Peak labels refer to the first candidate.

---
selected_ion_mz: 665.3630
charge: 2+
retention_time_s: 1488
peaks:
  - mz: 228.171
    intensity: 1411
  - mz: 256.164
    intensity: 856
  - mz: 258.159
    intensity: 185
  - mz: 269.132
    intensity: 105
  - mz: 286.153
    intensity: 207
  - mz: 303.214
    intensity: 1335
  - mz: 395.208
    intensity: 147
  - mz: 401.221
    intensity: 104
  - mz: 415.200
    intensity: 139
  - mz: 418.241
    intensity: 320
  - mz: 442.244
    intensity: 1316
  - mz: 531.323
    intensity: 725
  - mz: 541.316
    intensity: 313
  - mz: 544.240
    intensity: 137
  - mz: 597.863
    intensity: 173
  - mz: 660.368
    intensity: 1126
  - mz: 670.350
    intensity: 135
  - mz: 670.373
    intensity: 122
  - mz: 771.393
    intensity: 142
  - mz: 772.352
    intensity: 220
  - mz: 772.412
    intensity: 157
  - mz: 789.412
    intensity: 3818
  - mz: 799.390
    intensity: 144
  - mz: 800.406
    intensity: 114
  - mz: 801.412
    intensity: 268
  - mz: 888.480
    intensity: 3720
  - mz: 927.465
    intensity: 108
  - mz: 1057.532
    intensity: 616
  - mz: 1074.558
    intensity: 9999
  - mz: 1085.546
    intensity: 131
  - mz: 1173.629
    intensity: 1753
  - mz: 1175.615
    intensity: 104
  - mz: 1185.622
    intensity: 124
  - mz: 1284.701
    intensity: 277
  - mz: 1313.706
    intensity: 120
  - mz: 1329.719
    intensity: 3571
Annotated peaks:
ion	m/z
y2+ +KR	303.214
y3+ +D	418.241
y4+ +I	531.323
y5+ +E	660.368
y6+ +E	789.412
y6++	395.208
y7+ +V	888.480
y8+ +W	1074.558
y9+ +V	1173.629
b2+ +[+57.0215]-VV	256.164
b3+ +W	442.244
b4+ +V	541.316
b5+ +E	670.350
b6+ +E	799.390
y3-NH3+	401.221
y6-H2O+	771.393
y8-NH3+	1057.532
a2+	228.171
parent+	1329.719
internal VW-CO	258.159
internal VW	286.153
internal WVE	415.200
internal WVEE	544.240
Top hit: [+57.0215]-VVWVEEIDKR
Confidence: low, 45%
Runners-up: [+57.0215]-VVWVEELDKR - low, 45%
Measured neutral mass: 1328.711 Da

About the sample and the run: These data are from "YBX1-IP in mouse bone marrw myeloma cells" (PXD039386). The sample material stems from Mus musculus. Sample conditions: material: bone marrow myeloma cells; treatment: immunoprecipitation with anti-YBX1 antibody; extract: YBX1 immunoprecipitate, in-gel trypsin digest. Proteolysis: trypsin. Setup: Q Exactive HF, CID.